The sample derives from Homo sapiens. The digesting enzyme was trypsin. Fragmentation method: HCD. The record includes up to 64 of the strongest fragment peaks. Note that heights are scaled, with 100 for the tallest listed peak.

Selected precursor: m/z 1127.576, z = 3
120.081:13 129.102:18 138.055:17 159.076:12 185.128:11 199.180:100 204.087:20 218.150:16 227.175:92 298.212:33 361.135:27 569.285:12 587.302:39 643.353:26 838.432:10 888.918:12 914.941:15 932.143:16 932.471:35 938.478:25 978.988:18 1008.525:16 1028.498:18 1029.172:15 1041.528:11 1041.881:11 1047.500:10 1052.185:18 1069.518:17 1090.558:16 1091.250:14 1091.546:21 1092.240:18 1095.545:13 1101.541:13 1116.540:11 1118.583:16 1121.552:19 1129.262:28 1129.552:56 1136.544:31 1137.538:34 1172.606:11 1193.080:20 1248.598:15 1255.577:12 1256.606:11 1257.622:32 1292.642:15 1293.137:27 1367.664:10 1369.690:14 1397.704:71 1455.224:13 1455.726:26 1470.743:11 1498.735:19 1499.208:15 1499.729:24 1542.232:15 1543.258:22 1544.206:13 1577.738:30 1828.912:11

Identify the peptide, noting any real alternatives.
LLASSDPLAQIAEDKPYAELWMGTHPRGDAK
Assignment confidence: confident

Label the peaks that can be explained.
a2: 199.180
b2: 227.175
y25++: 1397.704
b6: 587.302
b3: 298.212
y20++: 1136.544
internal ASSD: 361.135
y23++ M+1: 1293.137
y6: 643.353
y26++ M+1: 1455.726
y9: 938.478
y21++: 1193.080
precursor-H2O+++: 1121.552
y27++: 1498.735
y28+++: 1028.498
y1-H2O: 129.102
y29+++: 1052.185
y17++: 978.988
y10: 1069.518
y2: 218.150
y23++: 1292.642
y16++: 914.941
y22-NH3++: 1248.598
y28++: 1542.232
b25++: 1369.690
y26++: 1455.224
internal AS: 159.076
y11: 1255.577
b6-H2O: 569.285
internal LA: 185.128